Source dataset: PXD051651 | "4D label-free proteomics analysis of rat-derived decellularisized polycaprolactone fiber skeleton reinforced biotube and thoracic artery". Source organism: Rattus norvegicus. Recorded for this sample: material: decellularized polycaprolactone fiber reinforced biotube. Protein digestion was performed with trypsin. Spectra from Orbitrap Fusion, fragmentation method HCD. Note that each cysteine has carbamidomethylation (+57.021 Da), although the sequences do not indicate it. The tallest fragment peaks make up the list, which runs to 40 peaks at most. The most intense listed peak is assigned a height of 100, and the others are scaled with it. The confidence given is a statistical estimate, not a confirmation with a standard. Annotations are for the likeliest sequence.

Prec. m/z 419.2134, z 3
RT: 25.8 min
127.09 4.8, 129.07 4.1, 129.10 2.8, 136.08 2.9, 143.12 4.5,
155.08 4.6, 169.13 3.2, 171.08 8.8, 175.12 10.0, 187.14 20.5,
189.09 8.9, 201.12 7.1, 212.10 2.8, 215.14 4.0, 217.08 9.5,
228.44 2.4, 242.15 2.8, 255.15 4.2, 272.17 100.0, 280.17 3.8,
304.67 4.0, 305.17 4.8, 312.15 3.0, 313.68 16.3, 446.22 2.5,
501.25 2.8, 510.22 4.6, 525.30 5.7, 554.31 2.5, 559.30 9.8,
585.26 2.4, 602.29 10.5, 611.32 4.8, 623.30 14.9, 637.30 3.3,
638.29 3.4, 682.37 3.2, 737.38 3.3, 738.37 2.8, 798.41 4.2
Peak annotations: 175.12 (y1) | 187.14 (IT-CO internal) | 189.09 (a2) | 212.10 (QT(-h2o) internal) | 215.14 (IT internal) | 217.08 (b2) | 242.15 (LQ internal) | 255.15 (y2-NH3) | 272.17 (y2) | 312.15 (b3-H2O) | 501.25 (y4) | 585.26 (y5-NH3) | 602.29 (y5) | 737.38 (b7-H2O) | 738.37 (b7-NH3) | 798.41 (y7)
First choice: TDLQT(-h2o)ITNDPR
ID confidence: good, 85%
PTMs: dehydration on T5
Chemical formula: C52H86N16O20
Calculated mass: 1254.6204 Da
Intensity explained: 60%
Observed mass: 1254.618 Da